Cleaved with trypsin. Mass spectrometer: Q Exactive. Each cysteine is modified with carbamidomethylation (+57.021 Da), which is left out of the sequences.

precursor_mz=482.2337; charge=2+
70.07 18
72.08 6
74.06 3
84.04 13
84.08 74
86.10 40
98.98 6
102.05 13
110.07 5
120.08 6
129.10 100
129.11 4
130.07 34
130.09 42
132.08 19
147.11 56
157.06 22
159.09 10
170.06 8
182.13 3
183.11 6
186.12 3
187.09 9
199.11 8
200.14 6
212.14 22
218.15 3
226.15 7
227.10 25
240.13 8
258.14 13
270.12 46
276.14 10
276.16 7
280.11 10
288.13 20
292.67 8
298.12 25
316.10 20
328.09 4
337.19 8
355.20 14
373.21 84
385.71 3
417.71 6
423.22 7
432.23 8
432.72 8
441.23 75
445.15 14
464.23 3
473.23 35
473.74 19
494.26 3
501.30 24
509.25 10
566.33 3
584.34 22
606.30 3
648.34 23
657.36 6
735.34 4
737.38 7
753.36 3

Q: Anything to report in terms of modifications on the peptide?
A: Yes; oxidation on M3.

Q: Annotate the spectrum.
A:
147.11	y1 +K
373.21	y3 +PE
501.30	y4 +K
648.34	y5 +M[+15.9949]
417.71	y6++ +W
129.10	y1-H2O
130.09	y1-NH3
258.14	y2-H2O
355.20	y3-H2O
584.34	y5-CH4SO
385.71	y6-CH4SO++
298.12	b2-H2O
445.15	b3-H2O
753.36	b6-CH4SO
102.05	a1
288.13	a2
473.23	precursor-H2O++
70.07	imm P
84.04	imm E-H2O
84.08	imm K-NH3
159.09	imm W

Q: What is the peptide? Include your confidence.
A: EWM[+15.9949]KPEK
Confidence in the match: 0.99

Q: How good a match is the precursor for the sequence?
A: -0.3 ppm, based on a calculated m/z of 482.2339.

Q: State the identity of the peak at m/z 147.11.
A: mz=147.11; ion=y1; description=the last residue (K), charge 1+